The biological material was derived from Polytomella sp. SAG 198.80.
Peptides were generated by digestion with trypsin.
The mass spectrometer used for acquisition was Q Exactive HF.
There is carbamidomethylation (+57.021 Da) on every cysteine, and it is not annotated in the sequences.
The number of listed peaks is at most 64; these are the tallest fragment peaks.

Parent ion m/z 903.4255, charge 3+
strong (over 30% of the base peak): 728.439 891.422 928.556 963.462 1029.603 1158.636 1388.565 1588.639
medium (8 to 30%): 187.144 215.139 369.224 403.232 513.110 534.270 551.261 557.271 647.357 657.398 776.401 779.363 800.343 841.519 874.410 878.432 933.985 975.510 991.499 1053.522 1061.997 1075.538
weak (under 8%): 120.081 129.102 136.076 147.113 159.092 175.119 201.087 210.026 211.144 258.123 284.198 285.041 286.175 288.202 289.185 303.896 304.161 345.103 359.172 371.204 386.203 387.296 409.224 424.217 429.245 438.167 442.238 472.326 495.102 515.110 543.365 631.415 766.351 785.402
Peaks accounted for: y10 (1029.603); y7 (728.439); y9 (928.556); y11 (1158.636); y6 (657.398); y8 (841.519); b5 (557.271); b8 (800.343); F immonium (120.081); b3 (371.204); y1 (175.119); y4 (472.326); b2 (258.123); y5 (543.365); internal SIAN (386.203); y2 (288.202); b4 (442.238); W immonium (159.092)
First choice: WALADAGDGMDDANFETSIANAAILR
Certainty: 99%
Share of listed intensity explained: 39%
Backbone bonds with an ion: 15 of 25
Protein match: leucine--tRNA ligase (PPAR00522_LOCUS6220, A0A7S0UUZ6)
Protein positions: 752-777
Observed mass: 2707.255 Da
Order not shown by the fragments: W1-A2, A6-D8, G9-F15, A23-I24